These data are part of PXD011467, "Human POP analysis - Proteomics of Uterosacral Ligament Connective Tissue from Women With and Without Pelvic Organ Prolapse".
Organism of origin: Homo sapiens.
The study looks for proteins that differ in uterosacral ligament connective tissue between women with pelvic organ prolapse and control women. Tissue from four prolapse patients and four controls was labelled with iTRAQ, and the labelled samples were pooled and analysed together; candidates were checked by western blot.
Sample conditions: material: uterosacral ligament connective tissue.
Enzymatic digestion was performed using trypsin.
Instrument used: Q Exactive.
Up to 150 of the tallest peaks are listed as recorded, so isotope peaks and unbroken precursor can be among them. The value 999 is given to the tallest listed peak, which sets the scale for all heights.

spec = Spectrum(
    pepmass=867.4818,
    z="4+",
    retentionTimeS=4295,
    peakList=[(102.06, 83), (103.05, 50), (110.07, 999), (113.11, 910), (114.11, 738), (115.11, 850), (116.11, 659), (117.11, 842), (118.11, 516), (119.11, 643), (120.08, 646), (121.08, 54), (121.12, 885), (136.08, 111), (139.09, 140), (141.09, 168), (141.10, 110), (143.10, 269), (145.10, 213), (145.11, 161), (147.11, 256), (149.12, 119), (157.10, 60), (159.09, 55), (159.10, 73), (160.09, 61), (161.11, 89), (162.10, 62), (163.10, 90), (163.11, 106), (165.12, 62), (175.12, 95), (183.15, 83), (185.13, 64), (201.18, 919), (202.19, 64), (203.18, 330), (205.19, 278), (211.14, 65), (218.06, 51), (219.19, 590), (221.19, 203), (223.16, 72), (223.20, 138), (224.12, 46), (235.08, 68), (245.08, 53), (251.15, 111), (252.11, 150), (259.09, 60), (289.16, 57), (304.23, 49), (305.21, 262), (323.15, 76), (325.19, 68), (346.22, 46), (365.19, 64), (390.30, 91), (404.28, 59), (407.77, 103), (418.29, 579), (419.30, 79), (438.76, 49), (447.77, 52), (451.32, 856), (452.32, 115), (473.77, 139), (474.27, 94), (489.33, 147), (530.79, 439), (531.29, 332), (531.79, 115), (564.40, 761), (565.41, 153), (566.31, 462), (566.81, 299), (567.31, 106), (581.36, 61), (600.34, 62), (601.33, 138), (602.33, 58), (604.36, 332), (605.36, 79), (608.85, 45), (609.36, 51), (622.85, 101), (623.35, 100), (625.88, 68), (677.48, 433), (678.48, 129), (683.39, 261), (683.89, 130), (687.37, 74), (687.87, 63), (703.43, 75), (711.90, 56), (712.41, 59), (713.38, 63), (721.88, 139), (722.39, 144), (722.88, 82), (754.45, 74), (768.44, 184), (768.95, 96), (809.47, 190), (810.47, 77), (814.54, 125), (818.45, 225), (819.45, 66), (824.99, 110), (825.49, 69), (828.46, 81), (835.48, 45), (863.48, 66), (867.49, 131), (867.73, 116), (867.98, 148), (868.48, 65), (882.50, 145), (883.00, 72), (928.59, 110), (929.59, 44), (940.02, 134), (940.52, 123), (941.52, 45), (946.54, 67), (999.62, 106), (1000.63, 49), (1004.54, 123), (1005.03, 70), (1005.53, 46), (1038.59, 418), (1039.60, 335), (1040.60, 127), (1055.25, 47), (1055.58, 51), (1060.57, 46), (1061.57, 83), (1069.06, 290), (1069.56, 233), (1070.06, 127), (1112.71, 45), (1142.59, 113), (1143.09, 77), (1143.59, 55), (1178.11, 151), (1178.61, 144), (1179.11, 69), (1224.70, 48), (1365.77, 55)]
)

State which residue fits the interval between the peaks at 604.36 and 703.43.
The two peaks differ by 99.07; this matches valine (V), residue mass 99.07.

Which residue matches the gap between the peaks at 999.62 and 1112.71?
It works out to 113.09, which fits leucine or isoleucine (L/I) (residue mass 113.08).

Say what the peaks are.
- imm. E, 102.06
- imm. H, 110.07
- reporter ion, 113.11
- reporter ion, 114.11
- reporter ion, 115.11
- reporter ion, 116.11
- reporter ion, 117.11
- reporter ion, 118.11
- reporter ion, 119.11
- reporter ion, 121.12
- internal-AL, 185.13
- internal-HL-CO, 223.16
- internal-DE, 245.08
- internal-HL, 251.15
- internal-NH, 252.11
- internal-EE, 259.09
- tag ion, 305.21
- internal-ANH, 323.15
- internal-NHL, 365.19
- a1, 390.30
- y4^2+, 407.77
- b1, 418.29
- b1 isotope, 419.30
- y1, 451.32
- y1 isotope, 452.32
- b2, 489.33
- y2, 564.40
- y2 isotope, 565.41
- b3, 604.36
- b3 isotope, 605.36
- b6^2+, 625.88
- y3, 677.48
- y3 isotope, 678.48
- b7^2+, 683.39
- b7^2+ isotope, 683.89
- b4, 703.43
- b8^2+, 711.90
- b8^2+ isotope, 712.41
- b9^2+, 768.44
- b9^2+ isotope, 768.95
- y4, 814.54
- b5, 818.45
- b5 isotope, 819.45
- b10^2+, 824.99
- b10^2+ isotope, 825.49
- precursor^4+, 867.49
- b11^2+, 882.50
- b11^2+ isotope, 883.00
- y5, 928.59
- y5 isotope, 929.59
- b12^2+, 940.02
- b12^2+ isotope, 940.52
- y6, 999.62
- y6 isotope, 1000.63
- b13^2+, 1004.54
- b13^2+ isotope, 1005.03
- b13^2+ 2nd isotope, 1005.53
- b14^2+, 1069.06
- b14^2+ isotope, 1069.56
- b14^2+ 2nd isotope, 1070.06
- y7, 1112.71
- b15^2+, 1142.59
- b15^2+ isotope, 1143.09
- b15^2+ 2nd isotope, 1143.59
- b16^2+, 1178.11
- b16^2+ isotope, 1178.61
- b16^2+ 2nd isotope, 1179.11
- b7, 1365.77

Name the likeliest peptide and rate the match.
[+304.2054]-LADVDK[+304.2054]DGLLDDEEFALANHLIK[+304.2054], 99%

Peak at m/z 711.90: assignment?
m/z 711.90 is labelled b8^2+, which refers to the first 8 residues (LADVDKDG), charge 2+.

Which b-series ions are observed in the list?
b1, b2, b3, b4, b5, b6, b7, b8, b9, b10, b11, b12, b13, b14, b15 and b16.